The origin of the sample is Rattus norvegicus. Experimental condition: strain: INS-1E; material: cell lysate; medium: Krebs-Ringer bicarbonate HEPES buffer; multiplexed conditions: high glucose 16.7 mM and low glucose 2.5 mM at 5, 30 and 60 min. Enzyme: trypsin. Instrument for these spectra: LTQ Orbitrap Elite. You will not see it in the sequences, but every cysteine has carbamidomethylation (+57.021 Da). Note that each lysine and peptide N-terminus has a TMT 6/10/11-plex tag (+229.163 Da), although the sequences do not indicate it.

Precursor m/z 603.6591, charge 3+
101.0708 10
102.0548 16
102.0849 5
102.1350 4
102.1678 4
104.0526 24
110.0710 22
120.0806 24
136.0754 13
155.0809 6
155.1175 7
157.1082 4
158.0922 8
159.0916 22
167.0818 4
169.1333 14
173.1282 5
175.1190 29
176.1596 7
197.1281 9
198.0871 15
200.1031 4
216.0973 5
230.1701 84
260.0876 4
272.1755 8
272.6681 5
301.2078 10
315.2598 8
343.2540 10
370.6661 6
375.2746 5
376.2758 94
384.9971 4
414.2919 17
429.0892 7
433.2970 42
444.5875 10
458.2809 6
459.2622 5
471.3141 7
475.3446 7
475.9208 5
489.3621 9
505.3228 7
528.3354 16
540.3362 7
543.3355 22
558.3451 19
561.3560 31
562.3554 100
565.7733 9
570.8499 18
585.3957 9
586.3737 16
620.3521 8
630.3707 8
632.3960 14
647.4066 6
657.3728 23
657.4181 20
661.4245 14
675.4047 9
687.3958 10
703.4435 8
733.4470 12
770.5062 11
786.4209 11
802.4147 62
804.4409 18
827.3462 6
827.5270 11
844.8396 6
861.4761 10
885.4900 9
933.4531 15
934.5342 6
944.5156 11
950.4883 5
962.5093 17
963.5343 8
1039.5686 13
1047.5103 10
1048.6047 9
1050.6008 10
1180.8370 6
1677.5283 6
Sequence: ALESGDMNTVWK [99%]
Elemental formula: C74[13C]8H131N17[15N]2O24S
Intensity explained: 39%
Bonds covered: 9 of 11
Protein: IQ motif containing GTPase activating protein 1 (Iqgap1, A0A8I6AJK7)
Position in protein: 585-596
Protein's organism: Rattus norvegicus
Residues whose order the peaks leave open: G5-D6, N8-T9
Fragment ions:
- E immonium, 102.0548
- M immonium, 104.0526
- W immonium, 159.0916
- cleaved tag, 230.1701
- int(SGD), 260.0876
- b1, 301.2078
- y1, 376.2758
- b2, 414.2919
- b3, 543.3355
- y2, 562.3554
- b4, 630.3707
- y3, 661.4245
- b6, 802.4147
- b7, 933.4531